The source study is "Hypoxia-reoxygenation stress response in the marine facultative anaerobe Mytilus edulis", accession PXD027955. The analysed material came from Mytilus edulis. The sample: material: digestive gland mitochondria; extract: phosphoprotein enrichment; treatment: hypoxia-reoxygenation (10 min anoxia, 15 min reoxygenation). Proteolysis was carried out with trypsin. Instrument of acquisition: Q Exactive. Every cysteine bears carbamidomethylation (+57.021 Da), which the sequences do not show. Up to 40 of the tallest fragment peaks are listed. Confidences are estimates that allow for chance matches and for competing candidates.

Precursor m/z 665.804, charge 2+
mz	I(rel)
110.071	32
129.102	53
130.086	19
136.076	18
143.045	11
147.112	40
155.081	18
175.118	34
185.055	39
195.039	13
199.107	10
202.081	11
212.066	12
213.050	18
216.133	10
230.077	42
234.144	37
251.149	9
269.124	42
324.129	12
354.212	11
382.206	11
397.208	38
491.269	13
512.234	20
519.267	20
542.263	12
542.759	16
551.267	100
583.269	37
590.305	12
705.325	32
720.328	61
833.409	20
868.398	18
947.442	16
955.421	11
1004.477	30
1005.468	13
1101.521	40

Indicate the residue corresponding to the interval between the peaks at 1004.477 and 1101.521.
Between the peaks lies a gap of 97.044, matching proline (P), for which the residue mass is 97.053.

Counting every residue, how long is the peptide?
It has 12 residues.

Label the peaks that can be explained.
110.071 [imm H], 129.102 [y1-H2O], 130.086 [y1-NH3], 136.076 [imm Y], 147.112 [y1], 155.081 [int PG], 202.081 [a2], 212.066 [b2-H2O], 213.050 [b2-NH3], 216.133 [y2-H2O], 230.077 [b2], 234.144 [y2], 251.149 [int LH], 269.124 [int NPG], 324.129 [int HAD], 382.206 [int PGNL], 397.208 [y3], 512.234 [y4], 519.267 [int PGNLH], 542.263 [y10-H2O++], 542.759 [y10-NH3++], 551.267 [y10++], 583.269 [y5], 590.305 [int PGNLHA], 720.328 [y6], 833.409 [y7], 947.442 [y8], 1004.477 [y9], 1101.521 [y10]

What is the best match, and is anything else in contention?
DNPGNLHADYSK
Match confidence: confident

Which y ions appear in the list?
y1, y2, y3, y4, y5, y6, y7, y8, y9 and y10.

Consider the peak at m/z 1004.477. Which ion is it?
The peak at m/z 1004.477 is the ion y9, which here means the last 9 residues (GNLHADYSK), charge 1+.

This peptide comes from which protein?
Pleckstrin homology domain-containing family A member 1 (MEDL_1645, A0A8S3PTU4), residues 44 to 55.

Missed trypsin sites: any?
None present.